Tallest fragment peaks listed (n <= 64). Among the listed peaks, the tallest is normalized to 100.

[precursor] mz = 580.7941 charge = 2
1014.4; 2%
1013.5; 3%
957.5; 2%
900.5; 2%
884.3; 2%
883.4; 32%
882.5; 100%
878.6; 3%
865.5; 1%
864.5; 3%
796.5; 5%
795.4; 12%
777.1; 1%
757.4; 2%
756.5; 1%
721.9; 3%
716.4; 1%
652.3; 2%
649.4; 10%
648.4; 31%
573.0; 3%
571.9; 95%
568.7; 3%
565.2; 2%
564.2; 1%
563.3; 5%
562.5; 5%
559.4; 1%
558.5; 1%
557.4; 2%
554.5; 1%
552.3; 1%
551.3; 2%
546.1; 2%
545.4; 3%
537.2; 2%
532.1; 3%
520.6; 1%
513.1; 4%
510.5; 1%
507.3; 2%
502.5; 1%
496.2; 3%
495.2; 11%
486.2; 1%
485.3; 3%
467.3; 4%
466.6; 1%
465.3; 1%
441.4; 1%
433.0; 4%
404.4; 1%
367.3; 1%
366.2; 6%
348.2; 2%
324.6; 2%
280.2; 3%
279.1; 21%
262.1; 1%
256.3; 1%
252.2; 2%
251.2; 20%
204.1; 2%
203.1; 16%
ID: FMSFPFSLGK
Match probability: 99%
Modifications: none | Monoisotopic mass: 1159.5736 Da | Mass error: +0.0 ppm | Backbone bonds with an ion: 5 of 9 | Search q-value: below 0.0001 | Precursor neutral mass: 1159.574 Da | Order not fixed by the main ion series: P5-L8, G9-K10
Annotated peaks: 204.1 -> y2 | 648.4 -> y6 | 795.4 -> y7 | 882.5 -> y8 | 1013.5 -> y9 | 507.3 -> y9++ | 279.1 -> b2 | 366.2 -> b3 | 513.1 -> b4 | 864.5 -> y8-H2O | 495.2 -> b4-H2O | 251.2 -> a2 | 485.3 -> a4 | 571.9 -> parent-H2O++ | 367.3 -> b3 M+1 | 649.4 -> y6 M+1 | 796.5 -> y7 M+1 | 883.4 -> y8 M+1

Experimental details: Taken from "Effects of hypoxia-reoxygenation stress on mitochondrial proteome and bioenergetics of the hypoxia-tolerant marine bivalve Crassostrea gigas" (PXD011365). The origin of the sample is Magallana gigas. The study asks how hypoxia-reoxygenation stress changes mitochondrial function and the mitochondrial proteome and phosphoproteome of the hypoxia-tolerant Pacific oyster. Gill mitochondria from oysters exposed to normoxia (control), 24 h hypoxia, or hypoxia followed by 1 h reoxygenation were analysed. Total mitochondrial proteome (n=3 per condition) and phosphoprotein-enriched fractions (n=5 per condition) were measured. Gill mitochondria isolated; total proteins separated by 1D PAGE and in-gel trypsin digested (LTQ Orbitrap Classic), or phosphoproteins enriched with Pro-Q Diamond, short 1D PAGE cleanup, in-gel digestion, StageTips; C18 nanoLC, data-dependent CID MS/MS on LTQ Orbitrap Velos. Experimental condition: material: gill mitochondria; extract: phosphoprotein-enriched mitochondrial proteins. Proteolysis: trypsin. Fragment m/z values are accurate only to about 0.5.